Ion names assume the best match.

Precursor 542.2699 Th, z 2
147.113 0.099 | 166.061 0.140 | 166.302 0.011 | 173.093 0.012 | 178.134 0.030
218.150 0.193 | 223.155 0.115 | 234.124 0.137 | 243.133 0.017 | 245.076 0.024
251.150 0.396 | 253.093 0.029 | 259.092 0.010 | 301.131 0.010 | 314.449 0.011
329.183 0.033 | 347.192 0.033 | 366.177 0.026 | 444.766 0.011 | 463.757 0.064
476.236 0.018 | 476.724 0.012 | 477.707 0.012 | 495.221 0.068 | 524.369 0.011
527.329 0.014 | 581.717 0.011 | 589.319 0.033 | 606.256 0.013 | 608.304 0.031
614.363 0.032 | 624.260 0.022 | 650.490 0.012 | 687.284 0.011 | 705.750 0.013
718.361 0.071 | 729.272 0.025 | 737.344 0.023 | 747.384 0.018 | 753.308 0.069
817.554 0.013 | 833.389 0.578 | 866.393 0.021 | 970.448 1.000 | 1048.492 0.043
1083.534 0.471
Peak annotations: 147.113: y(1), 218.150: y(2), 223.155: a(2), 243.133: int EL, 245.076: int DE, 251.150: b(2), 253.093: int HD, 259.092: int EE, 329.183: y(3)-H2O, 347.192: y(3), 366.177: b(3), 476.236: y(4), 476.724: y(8)-H2O^2, 495.221: b(4), 589.319: y(5), 608.304: b(5), 718.361: y(6), 737.344: b(6), 833.389: y(7), 866.393: b(7), 970.448: y(8), 1083.534: precursor
Candidate: LHDELEEAK
Assignment confidence: very high
PTMs: none; Chemical formula: C46H74N12O18; Precursor mass error: +0.8 ppm; Intensity explained: 82%; Source protein: Eukaryotic translation initiation factor 4 gamma 3 (Eif4g3, Q80XI3); Residues: 869-877; Species: Mus musculus; Order not shown by the fragments: none

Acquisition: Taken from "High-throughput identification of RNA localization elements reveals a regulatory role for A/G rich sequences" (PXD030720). The sample was taken from Mus musculus. Experimental condition: material: RNA pull-down eluate from differentiated neuronal cell lysate; extract: desthiobiotinylated RNA affinity purification. Proteolysis: trypsin. Instrument used: Q Exactive HF. Multiply charged fragments may be listed at their singly charged m/z, since the data were charge-deconvoluted.